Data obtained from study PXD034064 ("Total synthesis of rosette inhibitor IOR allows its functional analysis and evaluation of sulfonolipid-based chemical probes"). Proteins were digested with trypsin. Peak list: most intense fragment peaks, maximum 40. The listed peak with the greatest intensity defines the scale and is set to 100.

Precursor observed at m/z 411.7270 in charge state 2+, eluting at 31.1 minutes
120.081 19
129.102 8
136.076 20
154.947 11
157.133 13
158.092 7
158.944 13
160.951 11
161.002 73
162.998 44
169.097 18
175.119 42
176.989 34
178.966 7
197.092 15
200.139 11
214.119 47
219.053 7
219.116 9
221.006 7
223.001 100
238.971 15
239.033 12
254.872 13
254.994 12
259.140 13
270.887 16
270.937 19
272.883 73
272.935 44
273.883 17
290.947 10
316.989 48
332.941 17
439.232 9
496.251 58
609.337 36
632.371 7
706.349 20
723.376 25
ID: VNIGYTR, probability 0.99
Precursor mass error: -0.1 ppm; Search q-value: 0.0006; Protein's organism: Salpingoeca rosetta
Assignments: 136.076 = immonium Y, 158.092 = y1-NH3, 175.119 = y1, 197.092 = b2-NH3, 214.119 = b2, 259.140 = y2-NH3, 439.232 = y3, 496.251 = y4, 609.337 = y5, 706.349 = y6-NH3, 723.376 = y6